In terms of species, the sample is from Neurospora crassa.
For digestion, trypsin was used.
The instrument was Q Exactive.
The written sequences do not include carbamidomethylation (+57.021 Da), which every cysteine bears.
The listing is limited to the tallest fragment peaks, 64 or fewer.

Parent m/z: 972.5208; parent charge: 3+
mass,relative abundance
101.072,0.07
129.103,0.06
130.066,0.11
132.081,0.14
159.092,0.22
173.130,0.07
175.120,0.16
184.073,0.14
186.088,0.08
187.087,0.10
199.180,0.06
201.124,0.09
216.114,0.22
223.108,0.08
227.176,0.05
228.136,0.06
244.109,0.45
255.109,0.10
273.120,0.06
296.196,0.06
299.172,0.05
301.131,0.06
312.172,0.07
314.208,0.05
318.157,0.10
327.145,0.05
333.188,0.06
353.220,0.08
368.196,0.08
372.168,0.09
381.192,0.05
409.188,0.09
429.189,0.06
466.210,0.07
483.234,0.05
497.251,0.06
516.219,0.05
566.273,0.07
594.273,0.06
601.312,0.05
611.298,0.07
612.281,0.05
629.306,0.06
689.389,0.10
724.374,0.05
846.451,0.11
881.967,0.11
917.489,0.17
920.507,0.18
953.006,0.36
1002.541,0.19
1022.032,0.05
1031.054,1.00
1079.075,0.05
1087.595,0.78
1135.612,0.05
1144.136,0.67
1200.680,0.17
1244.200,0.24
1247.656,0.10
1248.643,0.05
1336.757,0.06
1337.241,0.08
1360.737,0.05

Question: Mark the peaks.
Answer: y1 +R = 175.12, y3 +TG = 333.19, y8 = 920.51, y12^2+ = 689.39, y15^2+ +GQE = 846.45, y16^2+ +A = 881.97, y17^2+ +A = 917.49, y18^2+ +A = 953.01, y19^2+ +V = 1002.54, y20^2+ +G = 1031.05, y21^2+ +I = 1087.60, y22^2+ +I = 1144.14, y23^2+ +I = 1200.68, y24^2+ +S = 1244.20, b2 +GW = 244.11, b3 +G = 301.13, b4 +Q = 429.19, b5 +S = 516.22, b6 +I = 629.31, y11-17 = 1247.66, y12-17 = 1360.74, y21-17^2+ = 1079.08, b6-18 = 611.30, b6-17 = 612.28, b7-18 = 724.37, a2 = 216.11, a6 = 601.31, int SI-28 = 173.13, int GQ = 186.09, int II-28 = 199.18, int SI = 201.12, int II = 227.18, int GVA = 228.14, int GQS-18 = 255.11, int GQS = 273.12, int SII-18 = 296.20, int GVAA = 299.17, int SII = 314.21, int WGQ = 372.17, immonium Q = 101.07, immonium W = 159.09

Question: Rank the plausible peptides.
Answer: GWGQSIIIGVAAAGQEISTRPFMLVTGR
Confidence in the match: almost certain, 99%
Alternative assignments: -

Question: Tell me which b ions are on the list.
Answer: b2, b3, b4, b5 and b6.

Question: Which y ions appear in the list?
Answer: y1, y3, y8, y12, y15, y16, y17, y18, y19, y20, y21, y22, y23 and y24.

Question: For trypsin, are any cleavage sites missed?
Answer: Zero.